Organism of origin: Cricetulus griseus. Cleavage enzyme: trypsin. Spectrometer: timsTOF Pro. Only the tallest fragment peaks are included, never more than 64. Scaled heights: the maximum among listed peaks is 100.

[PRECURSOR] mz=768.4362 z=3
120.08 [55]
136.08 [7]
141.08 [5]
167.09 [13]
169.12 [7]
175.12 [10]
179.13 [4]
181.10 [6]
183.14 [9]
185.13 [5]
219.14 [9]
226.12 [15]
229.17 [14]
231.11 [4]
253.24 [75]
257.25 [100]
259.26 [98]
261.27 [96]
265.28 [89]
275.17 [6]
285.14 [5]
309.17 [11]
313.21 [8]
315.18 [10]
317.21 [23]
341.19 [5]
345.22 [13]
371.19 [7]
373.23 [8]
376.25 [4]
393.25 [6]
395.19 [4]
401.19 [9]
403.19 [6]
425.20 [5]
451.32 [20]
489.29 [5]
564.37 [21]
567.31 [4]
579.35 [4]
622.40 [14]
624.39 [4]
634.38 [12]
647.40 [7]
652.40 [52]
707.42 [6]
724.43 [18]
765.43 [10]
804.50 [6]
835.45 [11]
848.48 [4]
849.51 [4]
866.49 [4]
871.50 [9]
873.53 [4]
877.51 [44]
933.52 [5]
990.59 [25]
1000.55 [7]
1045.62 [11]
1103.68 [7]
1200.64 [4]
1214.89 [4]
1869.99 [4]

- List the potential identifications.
  (+304.21)-FLSPQLIAEEFC(+57.02)LK(+304.21), probability 0.99

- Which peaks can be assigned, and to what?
  y1 at 451.32, y3 at 724.43, y4 at 871.50, y5 at 1000.55, y7 at 1200.64, b3 at 652.40, b5 at 877.51, b6 at 990.59, b7 at 1103.68, y3-NH3 at 707.42, b3-H2O at 634.38, immonium F at 120.08